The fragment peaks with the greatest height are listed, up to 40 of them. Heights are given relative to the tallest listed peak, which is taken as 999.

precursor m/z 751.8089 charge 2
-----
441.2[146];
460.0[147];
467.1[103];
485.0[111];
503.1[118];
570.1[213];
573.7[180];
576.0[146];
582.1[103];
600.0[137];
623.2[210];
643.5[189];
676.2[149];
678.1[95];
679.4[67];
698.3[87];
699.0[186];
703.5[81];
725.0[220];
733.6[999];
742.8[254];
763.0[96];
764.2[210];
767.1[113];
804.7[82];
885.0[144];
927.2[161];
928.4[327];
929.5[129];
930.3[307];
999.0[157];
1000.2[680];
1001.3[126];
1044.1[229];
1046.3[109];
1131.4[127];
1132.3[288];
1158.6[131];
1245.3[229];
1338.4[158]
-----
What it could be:
1. EQSGTDWEEMYK [near certain]
Modified residues: none
Formula: C64H91N15O25S
Precursor error: +0.1 ppm
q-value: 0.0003
Neutral mass: 1501.603 Da
Labelled peaks: 1000.2 is y7; 742.8 is precursor-H2O++; 1044.1 is b9-H2O; 1245.3 is y10; 570.1 is y4; 623.2 is y10++; 699.0 is y5; 1338.4 is b11-H2O; 441.2 is y3; 885.0 is y6; 600.0 is b6-H2O; 1001.3 is y7 iso1; 503.1 is b5; 485.0 is b5-H2O

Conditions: Proteolysis: trypsin. How were the spectra acquired? On Orbitrap Fusion Lumos, using CID. Low-resolution MS/MS; allow 0.5 m/z on fragment masses.